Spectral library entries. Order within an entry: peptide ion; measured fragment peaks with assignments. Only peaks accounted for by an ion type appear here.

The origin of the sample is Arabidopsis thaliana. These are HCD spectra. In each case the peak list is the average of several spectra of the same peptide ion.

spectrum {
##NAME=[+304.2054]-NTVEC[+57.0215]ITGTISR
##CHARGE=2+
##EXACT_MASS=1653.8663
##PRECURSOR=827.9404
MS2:
(133.043 12) <immonium C(cam)>;
(158.092 26) <y1-NH3>;
(175.119 78) <y1>;
(242.113 12) <int(TGT-H2O)>;
(245.124 27) <y2-NH3>;
(260.123 15) <int(TGT)>;
(262.151 18) <y2>;
(290.080 23) <int(EC[+57.0215])>;
(305.211 13) <cleaved tag>;
(375.235 15) <y3>;
(419.252 100) <b1>;
(476.275 22) <y4>;
(502.286 29) <b2-H2O>;
(520.299 29) <b2>;
(533.303 28) <y5>;
(619.367 19) <b3>;
(634.352 32) <y6>;
(747.432 24) <y7>;
(748.409 37) <b4>;
(908.448 27) <b5>;
(1036.507 27) <y9>;
(1135.587 17) <y10>
}
Probability correct: 99%

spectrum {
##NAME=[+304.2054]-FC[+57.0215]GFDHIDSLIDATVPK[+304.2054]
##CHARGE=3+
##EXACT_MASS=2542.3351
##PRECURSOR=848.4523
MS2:
(110.071 100) <immonium H>;
(225.098 10) <int(DH-CO)>;
(229.118 6) <int(ID)>;
(253.093 6) <int(DH)>;
(298.140 7) <int(IDS-H2O)>;
(305.209 8) <cleaved tag>;
(316.151 4) <int(IDS)>;
(424.283 5) <a1>;
(451.314 17) <y1>;
(452.279 24) <b1>;
(534.745 42) <b6^2+>;
(548.367 52) <y2>;
(612.307 7) <b2>;
(648.800 30) <b8^2+>;
(669.329 9) <b3>;
(683.311 22) <b9-H2O^2+>;
(788.402 6) <a4>;
(816.394 10) <b4>;
(931.425 58) <b5>
}
Probability correct: 99%